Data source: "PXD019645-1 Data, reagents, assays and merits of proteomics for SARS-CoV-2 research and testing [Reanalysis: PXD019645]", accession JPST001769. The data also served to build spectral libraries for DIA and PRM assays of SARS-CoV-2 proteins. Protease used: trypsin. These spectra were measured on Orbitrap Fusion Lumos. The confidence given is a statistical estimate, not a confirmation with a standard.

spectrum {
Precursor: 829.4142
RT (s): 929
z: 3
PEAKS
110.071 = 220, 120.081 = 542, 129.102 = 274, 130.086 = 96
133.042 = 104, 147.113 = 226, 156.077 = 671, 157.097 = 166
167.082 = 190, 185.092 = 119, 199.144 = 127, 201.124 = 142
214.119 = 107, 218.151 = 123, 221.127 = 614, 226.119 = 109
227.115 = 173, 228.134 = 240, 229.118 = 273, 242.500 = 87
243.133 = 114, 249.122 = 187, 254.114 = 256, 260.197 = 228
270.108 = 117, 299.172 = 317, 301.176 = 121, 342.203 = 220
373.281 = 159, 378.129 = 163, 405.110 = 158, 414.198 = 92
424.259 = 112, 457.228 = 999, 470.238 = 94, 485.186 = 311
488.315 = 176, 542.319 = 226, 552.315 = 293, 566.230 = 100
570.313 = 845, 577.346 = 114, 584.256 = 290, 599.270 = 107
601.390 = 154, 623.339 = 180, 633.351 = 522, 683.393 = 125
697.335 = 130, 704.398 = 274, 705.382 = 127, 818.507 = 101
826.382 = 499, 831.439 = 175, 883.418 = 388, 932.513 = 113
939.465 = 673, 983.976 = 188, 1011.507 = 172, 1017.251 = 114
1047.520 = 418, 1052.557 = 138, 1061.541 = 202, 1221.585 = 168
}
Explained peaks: 110.071 H immonium; 129.102 y1-H2O; 130.086 y1-NH3; 133.042 C(cam) immonium; 147.113 y1; 201.124 y2-NH3; 218.151 y2; 342.203 EVI internal; 405.110 C(+57.02)ED internal; 470.238 b8++; 485.186 b4; 584.256 b5; 633.351 y7; 697.335 b6; 704.398 y8; 826.382 b7; 883.418 b15-NH3++; 932.513 y10; 939.465 b8; 1052.557 b9; 1061.541 y11; 1221.585 y12
Candidate peptides:
1. SMHEVIELLNVC(+57.02)EDLAGSTGLAK	high, 99%
Chemical formula: C105H176N28O37S2
Calculated monoisotopic mass: 2485.2193 Da
Error: +0.6 ppm
Matched intensity: 35%
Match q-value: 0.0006
Observed mass: 2485.221 Da
Order not fixed by the main ion series: S1-E4, N10-V11, D14-L15, G17-L21